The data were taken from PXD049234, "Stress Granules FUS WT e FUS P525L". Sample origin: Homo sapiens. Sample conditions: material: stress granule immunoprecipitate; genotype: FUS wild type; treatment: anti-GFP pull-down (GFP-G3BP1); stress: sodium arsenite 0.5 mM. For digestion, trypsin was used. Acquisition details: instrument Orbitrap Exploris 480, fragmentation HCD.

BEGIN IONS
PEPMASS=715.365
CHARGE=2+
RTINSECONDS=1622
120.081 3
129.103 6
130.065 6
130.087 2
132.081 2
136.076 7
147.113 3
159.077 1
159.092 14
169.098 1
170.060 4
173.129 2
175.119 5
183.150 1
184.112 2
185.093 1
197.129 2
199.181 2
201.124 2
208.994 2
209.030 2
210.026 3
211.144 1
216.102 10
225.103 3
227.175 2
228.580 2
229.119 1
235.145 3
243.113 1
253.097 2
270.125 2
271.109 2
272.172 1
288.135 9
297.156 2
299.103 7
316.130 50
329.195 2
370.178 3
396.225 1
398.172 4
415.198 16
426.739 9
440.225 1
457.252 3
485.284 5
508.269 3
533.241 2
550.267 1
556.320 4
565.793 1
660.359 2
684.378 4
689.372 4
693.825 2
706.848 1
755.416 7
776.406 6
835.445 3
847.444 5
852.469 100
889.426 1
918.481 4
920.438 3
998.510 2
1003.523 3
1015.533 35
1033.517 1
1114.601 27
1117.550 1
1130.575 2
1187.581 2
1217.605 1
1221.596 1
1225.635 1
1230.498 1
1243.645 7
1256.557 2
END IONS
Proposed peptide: WEVYPAQVQGPR (prob. 0.99)
Mods: none | Molecular formula: C66H96N18O18 | Intensity explained: 70% | Cleavages seen: 11 of 11 | Protein's organism: Homo sapiens | Measured neutral mass: 1428.715 Da | Residues the ladder does not order: none
Identified fragments: y1 = 175.119, y2 = 272.172, y3 = 329.195, y4 = 457.252, y5 = 556.320, y6 = 684.378, y7 = 755.416, y8 = 852.469, y8^2 = 426.739, y9 = 1015.533, y9^2 = 508.269, y10 = 1114.601, y11 = 1243.645, b2 = 316.130, b3 = 415.198, y4-NH3 = 440.225, y8-NH3 = 835.445, y9-NH3 = 998.510, y11-H2O = 1225.635, a2 = 288.135, precursor-NH3^2 = 706.848, internal PA = 169.098, internal EV-CO = 201.124, internal EV = 229.119, internal PAQ = 297.156, internal PAQV = 396.225, imm Y = 136.076, imm W = 159.092